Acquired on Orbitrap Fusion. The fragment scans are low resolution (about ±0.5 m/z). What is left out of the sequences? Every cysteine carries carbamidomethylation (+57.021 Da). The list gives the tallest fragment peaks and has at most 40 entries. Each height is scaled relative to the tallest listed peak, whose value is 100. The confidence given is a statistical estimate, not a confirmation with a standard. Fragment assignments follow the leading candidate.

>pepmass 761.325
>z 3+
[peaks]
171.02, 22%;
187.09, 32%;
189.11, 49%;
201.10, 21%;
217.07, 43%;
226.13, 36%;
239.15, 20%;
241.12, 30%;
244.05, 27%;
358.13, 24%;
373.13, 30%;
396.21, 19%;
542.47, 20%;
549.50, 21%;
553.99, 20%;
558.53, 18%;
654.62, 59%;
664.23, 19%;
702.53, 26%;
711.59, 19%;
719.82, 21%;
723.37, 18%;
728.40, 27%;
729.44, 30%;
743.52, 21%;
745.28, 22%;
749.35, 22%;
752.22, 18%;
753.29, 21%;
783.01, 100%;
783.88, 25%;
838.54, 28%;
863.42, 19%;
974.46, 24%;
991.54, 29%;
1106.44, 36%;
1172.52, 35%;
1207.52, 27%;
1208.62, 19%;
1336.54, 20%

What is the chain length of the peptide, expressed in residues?
The peptide has 19 residues.

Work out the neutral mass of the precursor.
A neutral mass of 2280.953 Da follows from (m/z − 1.00728) × 3.

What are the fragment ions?
y6 at 749.35; y7 +N at 863.42; y8 +Q at 991.54; y9 +D at 1106.44; y9++ at 553.99; y10 +T at 1207.52; y11 +E at 1336.54; y13++ +PM at 783.01; b2 +SE at 217.07; y3-NH3 at 396.21; y8-NH3 at 974.46; y14-H2O++ at 838.54; a2 at 189.11; y10 13C at 1208.62

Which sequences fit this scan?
{"SEENEEPMETDQNAK(+8)EEEK(+8)": "99%"}